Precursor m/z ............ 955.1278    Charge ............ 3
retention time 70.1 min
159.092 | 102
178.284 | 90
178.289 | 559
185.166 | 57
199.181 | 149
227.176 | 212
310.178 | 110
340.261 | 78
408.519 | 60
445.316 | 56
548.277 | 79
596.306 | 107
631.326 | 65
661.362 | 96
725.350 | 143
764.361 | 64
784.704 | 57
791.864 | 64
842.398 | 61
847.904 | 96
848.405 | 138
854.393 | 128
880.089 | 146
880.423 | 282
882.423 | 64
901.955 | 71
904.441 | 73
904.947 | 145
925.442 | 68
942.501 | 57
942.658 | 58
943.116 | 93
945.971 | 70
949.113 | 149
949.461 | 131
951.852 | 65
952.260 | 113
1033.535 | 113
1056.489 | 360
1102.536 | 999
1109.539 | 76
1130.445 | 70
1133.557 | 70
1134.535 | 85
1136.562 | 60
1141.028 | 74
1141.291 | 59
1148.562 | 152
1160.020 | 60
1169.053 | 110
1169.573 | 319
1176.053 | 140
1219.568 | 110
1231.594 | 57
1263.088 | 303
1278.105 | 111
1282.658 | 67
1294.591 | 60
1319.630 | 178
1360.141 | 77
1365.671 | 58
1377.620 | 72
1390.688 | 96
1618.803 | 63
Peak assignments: 310.178 -> y2 +YK, 596.306 -> y5 +GTQ, 725.350 -> y6 +E, 854.393 -> y7 +E, 1056.489 -> y9 +TT, 1169.573 -> y10 +L, 1282.658 -> y11 +L, 847.904 -> b15^2, 904.441 -> b16^2 +L, 1134.535 -> b20^2, 1377.620 -> b13-18, 945.971 -> b17-18^2, 159.092 -> imm. W, 848.405 -> b15^2 13C, 904.947 -> b16^2 13C
Ranking:
1. KMPMVVEGSGEYSWLLTTEEGTQYK	90%
Monoisotopic mass: 2862.3456 Da
Backbone bonds with an ion: 7 of 24
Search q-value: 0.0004
Protein match: 4-alpha-glucanotransferase (malQ, P15977)
Species: Escherichia coli
Measured neutral mass: 2862.362 Da
Residues the ladder does not order: K1-W14, G21-Q23, Y24-K25
Apparently also in the isolation window: ILLSSM(+15.99)PGC(+57.02)AVTEVEIDGVLHEYSTK [z=3] - 227.176 -> b2, 340.261 -> b3, 661.362 -> b6, 764.361 -> y6, 1033.535 -> y9, 1148.562 -> y10, 1390.688 -> y12, 1618.803 -> y14

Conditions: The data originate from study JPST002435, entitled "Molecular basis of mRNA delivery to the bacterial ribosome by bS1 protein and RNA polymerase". Origin (species): Escherichia coli. Recorded for this sample: fraction: peptide SEC fraction 8. The protein sample was treated with trypsin for digestion. Spectra from Orbitrap Fusion Lumos, fragmentation method HCD.